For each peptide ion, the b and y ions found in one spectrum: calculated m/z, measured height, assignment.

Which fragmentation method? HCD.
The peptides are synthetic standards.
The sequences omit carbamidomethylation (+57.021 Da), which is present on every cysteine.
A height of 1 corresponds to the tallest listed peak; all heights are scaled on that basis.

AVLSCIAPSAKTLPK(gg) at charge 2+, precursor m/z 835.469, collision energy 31
1386.741(0.03) (y12), 1312.729(0.09) (b13), 1299.709(0.03) (y11), 1199.645(0.04) (b12), 1139.678(0.05) (y10)
1026.594(0.20) (y9), 955.557(0.38) (y8), 858.504(0.02) (y7), 715.381(0.04) (b7), 700.435(0.03) (y5)
644.344(0.03) (b6), 572.340(0.02) (y4), 531.260(0.07) (b5), 471.293(0.06) (y3), 371.229(0.05) (b4)
358.208(1.00) (y2), 284.197(0.08) (b3), 261.156(0.08) (y1), 171.113(0.10) (b2)

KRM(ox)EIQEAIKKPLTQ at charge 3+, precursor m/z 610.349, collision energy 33
1115.588(0.04) (b9), 1027.615(0.03) (y9), 1002.504(0.05) (b8), 931.467(0.03) (b7), 898.572(0.05) (y8)
850.972(0.01) (y14++), 841.985(0.07) (b14++), 827.535(0.09) (y7), 791.461(0.05) (b13++), 714.451(0.18) (y6)
686.392(0.07) (b11++), 674.365(0.07) (b5), 622.345(0.04) (b10++), 586.356(0.18) (y5), 578.340(0.01) (y10++)
561.281(0.08) (b4), 558.298(0.13) (b9++), 514.311(0.03) (y9++), 501.755(0.25) (b8++), 466.237(0.26) (b7++)
458.261(0.30) (y4), 449.790(0.11) (y8++), 414.271(0.05) (y7++), 401.716(0.09) (b6++), 361.208(0.07) (y3)
357.729(0.04) (y6++), 337.686(0.07) (b5++), 285.203(0.03) (b2), 281.144(0.05) (b4++), 248.124(0.49) (y2)
147.076(1.00) (y1)

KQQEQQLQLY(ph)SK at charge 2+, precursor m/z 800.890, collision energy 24
1472.678(0.10) (y11), 1454.667(0.12) (b11), 1367.635(0.44) (b10), 1216.561(0.20) (y9), 1124.606(0.68) (b9)
1087.518(0.08) (y8), 1011.522(0.58) (b8), 959.460(0.12) (y7), 883.463(0.56) (b7), 831.401(0.44) (y6)
770.379(0.26) (b6), 736.843(0.97) (y11++), 727.837(0.46) (b11++), 718.317(0.37) (y5), 684.321(0.25) (b10++)
672.813(0.03) (y10++), 642.321(0.17) (b5), 590.259(0.77) (y4), 562.807(0.11) (b9++), 514.262(0.33) (b4)
506.265(0.03) (b8++), 477.174(1.00) (y3), 385.219(0.15) (b3), 257.161(0.20) (b2), 234.145(0.69) (y2)
147.113(0.14) (y1)

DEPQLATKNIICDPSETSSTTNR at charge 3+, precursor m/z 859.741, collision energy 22
1498.721(0.27) (b13), 1467.638(0.12) (y13), 1383.694(0.12) (b12), 1354.554(0.42) (y12), 1223.663(0.31) (b11)
1194.523(0.35) (y11), 1167.074(0.15) (y21++), 1110.579(0.42) (b10), 1079.496(0.73) (y10), 1054.518(0.12) (y19++)
997.976(0.35) (y18++), 997.495(0.12) (b9), 982.444(0.12) (y9), 962.457(0.27) (y17++), 956.951(0.15) (b17++)
906.428(0.12) (b16++), 895.412(0.12) (y8), 841.906(0.08) (b15++), 798.390(0.08) (b14++), 766.369(0.42) (y7)
755.357(0.12) (b7), 749.864(0.38) (b13++), 734.323(0.19) (y13++), 692.350(0.19) (b12++), 677.781(0.42) (y12++)
665.321(0.27) (y6), 654.309(0.19) (b6), 612.335(0.31) (b11++), 597.765(0.23) (y11++), 583.272(0.19) (b5)
578.289(0.19) (y5), 555.793(0.31) (b10++), 540.252(1.00) (y10++), 499.251(0.12) (b9++), 491.257(0.15) (y4)
245.077(0.12) (b2)

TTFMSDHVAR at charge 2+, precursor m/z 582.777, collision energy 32
1063.499(0.03) (y9), 962.451(0.88) (y8), 815.383(0.88) (y7), 684.342(1.00) (y6), 597.310(0.19) (y5)
532.253(0.13) (y9++), 482.283(0.57) (y4), 481.729(0.47) (y8++), 408.195(0.24) (y7++), 350.171(0.10) (b3)
345.224(0.09) (y3), 342.675(0.08) (y6++), 246.156(0.11) (y2), 203.103(0.30) (b2), 175.119(0.15) (y1)

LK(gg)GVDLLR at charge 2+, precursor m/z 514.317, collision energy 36
914.542(0.18) (y7), 740.430(0.01) (b6), 672.404(1.00) (y6), 627.346(0.01) (b5), 615.382(0.08) (y5)
516.314(0.09) (y4), 457.775(0.08) (y7++), 401.287(0.17) (y3), 356.229(0.02) (b2), 288.203(0.03) (y2)
175.119(0.11) (y1)

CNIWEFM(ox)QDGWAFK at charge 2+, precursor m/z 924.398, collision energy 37
1274.551(0.02) (y10), 1145.508(0.05) (y9), 998.440(0.02) (y8), 851.405(0.07) (y7), 723.346(0.08) (y6)
703.287(0.05) (b5), 608.319(0.21) (y5), 574.244(0.02) (b4), 551.298(0.07) (y4), 388.165(0.34) (b3)
365.218(0.13) (y3), 294.181(0.14) (y2), 275.081(1.00) (b2), 147.113(0.11) (y1)

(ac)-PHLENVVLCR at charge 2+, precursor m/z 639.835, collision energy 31
1139.599(0.17) (y9), 1002.540(0.51) (y8), 889.456(0.62) (y7), 831.436(0.07) (b7), 760.413(0.29) (y6)
732.367(0.14) (b6), 646.370(0.08) (y5), 633.299(0.10) (b5), 547.302(0.17) (y4), 519.256(0.19) (b4)
448.234(0.10) (y3), 390.214(0.28) (b3), 335.150(0.07) (y2), 277.130(1.00) (b2), 175.119(0.24) (y1)

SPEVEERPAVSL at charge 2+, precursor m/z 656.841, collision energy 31
1225.642(0.01) (y11), 1181.580(0.05) (b11), 1128.589(0.39) (y10), 1094.548(0.29) (b10), 999.547(0.60) (y9)
995.479(0.13) (b9), 900.479(0.92) (y8), 827.389(0.16) (b7), 771.436(0.36) (y7), 671.288(0.03) (b6)
642.393(0.15) (y6), 613.325(0.50) (y11++), 591.293(0.20) (b11++), 547.777(0.34) (b10++), 542.246(0.11) (b5)
498.243(0.23) (b9++), 486.292(0.14) (y5), 462.725(0.02) (b8++), 414.198(0.07) (b7++), 413.203(0.27) (b4)
318.202(0.04) (y3), 314.135(1.00) (b3), 219.134(0.71) (y2), 185.092(0.58) (b2), 132.102(0.15) (y1)

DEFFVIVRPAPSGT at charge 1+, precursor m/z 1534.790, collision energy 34
1419.763(1.00) (y13), 1415.732(0.09) (b13), 1290.720(0.41) (y12), 1174.625(0.07) (b10), 1143.652(0.07) (y11)
1006.536(0.53) (b8), 996.584(0.08) (y10), 897.515(0.06) (y9), 850.435(0.09) (b7), 784.431(0.11) (y8)
751.366(0.31) (b6), 685.363(0.13) (y7), 638.282(0.88) (b5), 539.214(1.00) (b4), 529.262(0.52) (y6)
432.209(0.07) (y5), 392.145(0.88) (b3), 361.172(0.60) (y4), 245.077(0.33) (b2)

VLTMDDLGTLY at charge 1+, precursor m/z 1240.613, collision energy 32
946.455(0.19) (b9), 845.407(0.17) (b8), 788.386(0.38) (b7), 675.302(1.00) (b6), 560.275(0.36) (b5)
314.207(0.66) (b3), 295.165(0.16) (y2), 213.160(0.38) (b2)

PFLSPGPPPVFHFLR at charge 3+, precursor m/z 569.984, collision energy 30
1263.700(0.03) (y11), 1166.647(0.11) (y10), 1109.625(0.08) (y9), 1012.573(0.63) (y8), 915.520(0.56) (y7)
818.467(0.06) (y6), 805.946(0.01) (y14++), 732.411(0.04) (y13++), 719.399(0.19) (y5), 696.372(0.04) (b7)
675.870(0.28) (y12++), 632.353(0.82) (y11++), 599.319(0.35) (b6), 583.827(0.29) (y10++), 572.330(0.17) (y4)
555.316(1.00) (y9++), 542.297(0.02) (b5), 506.790(0.43) (y8++), 458.264(0.11) (y7++), 445.245(0.24) (b4)
435.271(0.09) (y3), 360.203(0.04) (y5++), 358.213(0.26) (b3), 288.203(0.03) (y2), 286.669(0.04) (y4++)
245.128(0.83) (b2), 218.139(0.09) (y3++), 175.119(0.06) (y1)

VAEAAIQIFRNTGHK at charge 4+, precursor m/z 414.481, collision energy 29
1100.596(0.01) (y9), 859.453(0.13) (y7), 742.902(0.04) (y13++), 712.385(0.04) (y6), 678.381(0.33) (y12++)
642.862(0.19) (y11++), 607.344(0.21) (y10++), 556.284(0.06) (y5), 555.314(0.10) (b6), 550.802(0.84) (y9++)
486.772(1.00) (y8++), 442.230(0.55) (b5), 430.230(0.39) (y7++), 371.193(0.29) (b4), 356.696(0.05) (y6++)
341.193(0.07) (y3), 300.155(0.16) (b3), 287.156(0.04) (y7+++), 284.172(0.11) (y2), 171.113(0.29) (b2)
171.100(0.01) (y3++), 147.113(0.32) (y1)

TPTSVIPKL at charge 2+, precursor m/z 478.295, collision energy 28
854.535(0.08) (y8), 757.482(0.44) (y7), 696.393(0.03) (b7), 656.434(0.31) (y6), 599.340(0.27) (b6)
569.402(0.12) (y5), 486.256(0.21) (b5), 470.334(0.17) (y4), 427.771(0.83) (y8++), 412.747(0.08) (b8++)
387.187(0.06) (b4), 379.245(0.04) (y7++), 357.250(1.00) (y3), 328.721(0.01) (y6++), 300.155(0.06) (b3)
260.197(0.12) (y2), 199.108(0.36) (b2), 132.102(0.14) (y1)